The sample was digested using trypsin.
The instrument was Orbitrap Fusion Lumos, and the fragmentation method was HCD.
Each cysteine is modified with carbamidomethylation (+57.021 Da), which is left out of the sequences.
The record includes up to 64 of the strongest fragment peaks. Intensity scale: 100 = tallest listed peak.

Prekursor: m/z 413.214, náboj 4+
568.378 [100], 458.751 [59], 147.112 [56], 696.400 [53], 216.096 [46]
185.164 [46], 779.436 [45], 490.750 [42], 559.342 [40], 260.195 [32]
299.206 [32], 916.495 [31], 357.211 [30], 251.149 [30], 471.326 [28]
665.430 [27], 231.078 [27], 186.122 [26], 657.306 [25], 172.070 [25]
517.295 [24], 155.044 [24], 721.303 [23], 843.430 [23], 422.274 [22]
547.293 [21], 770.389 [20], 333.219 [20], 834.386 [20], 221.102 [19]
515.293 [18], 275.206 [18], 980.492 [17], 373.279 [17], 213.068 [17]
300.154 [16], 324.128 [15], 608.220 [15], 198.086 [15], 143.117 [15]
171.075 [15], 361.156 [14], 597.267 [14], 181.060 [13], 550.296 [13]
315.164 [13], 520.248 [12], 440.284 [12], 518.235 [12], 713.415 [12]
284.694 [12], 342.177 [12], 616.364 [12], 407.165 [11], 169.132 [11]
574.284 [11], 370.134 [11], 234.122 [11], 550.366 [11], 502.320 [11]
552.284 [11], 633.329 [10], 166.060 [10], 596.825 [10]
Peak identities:
147.112: y1 +K
260.195: y2 +L
373.279: y3 +L
502.320: y4 +E
559.342: y5 +G
696.400: y6 +H
843.430: y7 +M(+15.99)
980.492: y8 +H
490.750: y8²⁺
547.293: y9²⁺ +I
596.825: y10²⁺ +V
779.436: y7-CH4SO
916.495: y8-CH4SO
458.751: y8-CH4SO²⁺
515.293: y9-CH4SO²⁺
300.154: int GEL
315.164: int TNV
324.128: int HGE
Peptide: AGNTNVIHM(+15.99)HGELLK
Posterior probability: 0.99
Modifications: oxidation on M9
Molecular formula: C70H116N22O22S
Bond coverage: 10 of 14
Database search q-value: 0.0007
Neutral mass: 1648.827 Da
Residues whose order the peaks leave open: A1-N5